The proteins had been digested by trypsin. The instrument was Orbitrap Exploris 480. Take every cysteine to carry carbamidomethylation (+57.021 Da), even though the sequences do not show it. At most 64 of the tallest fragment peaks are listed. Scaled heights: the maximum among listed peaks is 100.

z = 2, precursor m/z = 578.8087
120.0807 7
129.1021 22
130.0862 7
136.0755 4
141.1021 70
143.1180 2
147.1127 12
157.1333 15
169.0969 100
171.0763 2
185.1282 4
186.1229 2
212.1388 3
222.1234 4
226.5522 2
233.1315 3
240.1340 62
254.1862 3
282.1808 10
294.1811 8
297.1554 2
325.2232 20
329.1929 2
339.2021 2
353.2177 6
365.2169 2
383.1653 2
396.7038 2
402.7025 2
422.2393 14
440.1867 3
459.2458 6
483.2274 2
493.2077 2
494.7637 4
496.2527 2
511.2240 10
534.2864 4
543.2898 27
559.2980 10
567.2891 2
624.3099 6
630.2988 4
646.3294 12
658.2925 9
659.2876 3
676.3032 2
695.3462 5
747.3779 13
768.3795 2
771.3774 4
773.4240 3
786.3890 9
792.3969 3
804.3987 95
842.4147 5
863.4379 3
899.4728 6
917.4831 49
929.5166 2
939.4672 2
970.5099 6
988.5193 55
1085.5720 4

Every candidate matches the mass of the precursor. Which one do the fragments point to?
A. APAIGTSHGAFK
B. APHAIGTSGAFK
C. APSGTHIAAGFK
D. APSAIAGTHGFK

A fits best. b and y ions with a match: 21 for A, 12 for B, 9 for C and 9 for D.

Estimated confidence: 99%
Ions assigned: 120.0807 (imm F), 129.1021 (y1-18), 130.0862 (y1-17), 141.1021 (a2), 147.1127 (y1), 157.1333 (int(AI-28)), 169.0969 (b2), 185.1282 (int(AI)), 212.1388 (a3), 222.1234 (b3-18), 240.1340 (b3), 282.1808 (int(PAI)), 294.1811 (y2), 325.2232 (a4), 339.2021 (int(PAIG)), 353.2177 (b4), 365.2169 (y3), 383.1653 (int(GTSH)), 396.7038 (b9^2+), 402.7025 (y8^2+), 422.2393 (y4), 459.2458 (y9^2+), 494.7637 (y10^2+), 534.2864 (y11-18^2+), 543.2898 (y11^2+), 559.2980 (y5), 646.3294 (y6), 747.3779 (y7), 786.3890 (y8-18), 792.3969 (b9), 804.3987 (y8), 863.4379 (b10), 899.4728 (y9-18), 917.4831 (y9), 970.5099 (y10-18), 988.5193 (y10), 1085.5720 (y11)